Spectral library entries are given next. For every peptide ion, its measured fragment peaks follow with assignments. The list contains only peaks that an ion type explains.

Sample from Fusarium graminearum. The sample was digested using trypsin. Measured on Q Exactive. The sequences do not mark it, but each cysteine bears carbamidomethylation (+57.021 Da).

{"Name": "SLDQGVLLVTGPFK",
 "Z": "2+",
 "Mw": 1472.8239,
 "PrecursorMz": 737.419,
 "x": [120.082, 129.102, 147.113, 155.082, 173.129, 201.124, 227.176, 229.120, 244.094, 245.131, 270.181, 285.157, 301.115, 316.150, 391.235, 398.242, 400.187, 448.257, 483.219, 484.205, 501.229, 531.294, 549.305, 570.844, 582.287, 648.372, 761.457, 874.541, 973.602, 1030.634, 1141.656, 1158.692, 1273.717],
 "rel": [6.0, 4.8, 4.7, 2.6, 100.0, 44.9, 3.5, 3.3, 23.2, 9.3, 2.8, 7.5, 23.4, 17.1, 19.3, 2.7, 5.9, 48.5, 10.3, 5.9, 5.6, 4.1, 58.9, 5.2, 6.3, 37.7, 42.7, 79.7, 18.8, 57.6, 8.5, 10.6, 18.5],
 "annotation": ["F immonium", "y1-H2O", "y1", "int GP", "a2", "b2", "int LL", "int LD", "int DQ", "int PF", "int GVL", "int QGV", "int DQG", "b3", "y3", "int QGVL", "int DQGV", "y4", "b5-H2O", "b5-NH3", "b5", "y5-H2O", "y5", "y11-H2O 2+", "b6-H2O", "y6", "y7", "y8", "y9", "y10", "y11-NH3", "y11", "y12"]}
Certainty: confident

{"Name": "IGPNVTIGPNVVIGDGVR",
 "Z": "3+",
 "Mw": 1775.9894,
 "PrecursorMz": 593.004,
 "x": [143.118, 155.082, 158.093, 171.113, 173.058, 175.119, 184.109, 185.165, 212.104, 213.161, 269.126, 308.674, 311.173, 329.145, 331.210, 368.194, 382.209, 410.244, 446.237, 453.283, 464.252, 481.279, 486.237, 503.258, 554.328, 564.314, 582.329, 616.343, 667.417, 677.401, 678.390, 695.412, 715.413, 724.438, 734.421, 735.409, 752.428, 814.480, 963.529, 1062.592, 1082.600, 1161.665],
 "rel": [1.1, 4.2, 3.7, 1.5, 1.7, 7.9, 2.7, 6.0, 13.4, 1.6, 9.9, 2.1, 8.6, 2.5, 46.1, 15.9, 5.6, 2.0, 6.5, 7.9, 7.8, 19.5, 2.6, 66.2, 4.5, 11.6, 14.7, 100.0, 2.3, 7.1, 4.7, 12.2, 50.9, 2.3, 5.4, 4.0, 8.8, 8.4, 17.0, 12.4, 4.9, 2.4],
 "annotation": ["a2", "int GP", "y1-NH3", "b2", "int GD", "y1", "int PN-CO", "int VI-CO", "int PN", "int VI", "int GPN", "y6 2+", "int PNV", "int GDGV", "y3", "int GPNV", "b4", "int PNVV", "y4", "a5", "b5-NH3", "b5", "y5-NH3", "y5", "a6", "b6-H2O", "b6", "y6", "a7", "b7-H2O", "b7-NH3", "b7", "y7", "a8", "b8-H2O", "b8-NH3", "b8", "y8", "b10", "b11", "y11", "b12"]}
Certainty: confident